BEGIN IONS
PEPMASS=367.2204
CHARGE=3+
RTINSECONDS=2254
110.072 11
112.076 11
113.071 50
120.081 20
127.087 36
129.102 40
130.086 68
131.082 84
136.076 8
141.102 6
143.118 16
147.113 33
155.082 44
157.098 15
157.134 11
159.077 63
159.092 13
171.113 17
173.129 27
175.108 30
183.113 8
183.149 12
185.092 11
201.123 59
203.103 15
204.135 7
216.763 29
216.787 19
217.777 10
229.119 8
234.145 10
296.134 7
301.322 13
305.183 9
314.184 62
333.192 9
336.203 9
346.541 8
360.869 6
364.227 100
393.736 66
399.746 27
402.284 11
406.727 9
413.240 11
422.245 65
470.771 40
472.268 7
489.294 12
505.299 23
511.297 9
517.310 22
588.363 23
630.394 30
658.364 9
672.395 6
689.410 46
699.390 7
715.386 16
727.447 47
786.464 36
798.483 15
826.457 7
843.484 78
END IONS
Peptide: TTVAPLDRVK
Est. probability: 99%
PTMs: none
Calculated monoisotopic mass: 1098.6397 Da
Cleavages seen: 7 of 9
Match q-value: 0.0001
Organism: Mus musculus
Fragment matches:
364.227 → y6++
130.086 → y1-NH3
727.447 → y6
129.102 → y1-H2O
147.113 → y1
175.108 → a2
630.394 → y5
399.746 → y7++
517.310 → y4
203.103 → b2
798.483 → y7
185.092 → b2-H2O
402.284 → y3
Likely also present: GTPGPTVRWK/3 at m/z 366.87, with b2 159.077, y2 333.192, y3 489.294, y4 588.363, y5 689.410, y6 786.464, y7 843.484

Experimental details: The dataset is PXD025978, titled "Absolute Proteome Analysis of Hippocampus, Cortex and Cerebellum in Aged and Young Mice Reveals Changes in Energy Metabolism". Species sampled: Mus musculus. Recorded for this sample: strain: C57BL/10J; extract: SDS lysate, MED FASP LysC and trypsin digest. Proteins were digested with trypsin. Instrument and fragmentation method: Q Exactive HF, HCD.